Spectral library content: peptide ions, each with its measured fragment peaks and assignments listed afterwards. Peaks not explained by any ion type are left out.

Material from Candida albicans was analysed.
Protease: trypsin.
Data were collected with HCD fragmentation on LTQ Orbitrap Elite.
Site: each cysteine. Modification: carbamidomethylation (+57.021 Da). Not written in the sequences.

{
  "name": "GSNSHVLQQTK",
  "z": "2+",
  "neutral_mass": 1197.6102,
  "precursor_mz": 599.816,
  "mass": [101.072, 110.072, 129.103, 130.087, 147.114, 248.162, 358.211, 359.194, 427.249, 455.202, 465.184, 483.196, 486.269, 487.258, 504.280, 582.268, 617.361, 695.351, 716.434, 823.406, 951.478],
  "I": [16, 40, 100, 24, 71, 43, 17, 21, 14, 21, 17, 19, 15, 21, 39, 49, 32, 34, 24, 22, 19],
  "ion": ["imm. Q", "imm. H", "y1-18", "y1-17", "y1", "y2", "y3-18", "y3-17", "y7^2+", "a5", "b5-18", "b5", "y4-18", "y4-17", "y4", "b6", "y5", "b7", "y6", "b8", "b9"]
}
Match confidence: high